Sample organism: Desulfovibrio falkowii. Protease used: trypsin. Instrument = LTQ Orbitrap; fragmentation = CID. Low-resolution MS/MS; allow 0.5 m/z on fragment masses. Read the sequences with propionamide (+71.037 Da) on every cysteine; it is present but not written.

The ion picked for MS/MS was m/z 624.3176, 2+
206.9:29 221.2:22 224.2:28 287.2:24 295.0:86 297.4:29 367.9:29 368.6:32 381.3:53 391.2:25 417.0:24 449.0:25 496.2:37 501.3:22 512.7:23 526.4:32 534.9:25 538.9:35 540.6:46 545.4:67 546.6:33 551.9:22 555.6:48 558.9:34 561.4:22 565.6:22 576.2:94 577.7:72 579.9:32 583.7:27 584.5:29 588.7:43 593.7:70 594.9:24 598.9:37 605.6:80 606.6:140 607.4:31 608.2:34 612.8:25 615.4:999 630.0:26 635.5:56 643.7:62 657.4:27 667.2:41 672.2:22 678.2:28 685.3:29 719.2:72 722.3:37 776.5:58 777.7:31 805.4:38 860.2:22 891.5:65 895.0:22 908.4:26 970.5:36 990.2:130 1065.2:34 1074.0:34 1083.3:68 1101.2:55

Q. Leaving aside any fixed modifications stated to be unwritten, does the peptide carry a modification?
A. Modifications to report: none.

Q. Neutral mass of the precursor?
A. A neutral mass of 1246.621 Da follows from (m/z − 1.00728) × 2.

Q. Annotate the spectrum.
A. 776.5 y(7), 990.2 y(9), 685.3 b(6)-H2O, 970.5 b(9)-H2O, 615.4 prec-H2O++

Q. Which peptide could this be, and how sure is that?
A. EKVDGCPSTLK (99%)

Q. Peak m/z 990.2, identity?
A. m/z 990.2 is labelled y(9), which refers to the last 9 residues (VDGCPSTLK), charge 1+.

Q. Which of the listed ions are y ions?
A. y7 and y9.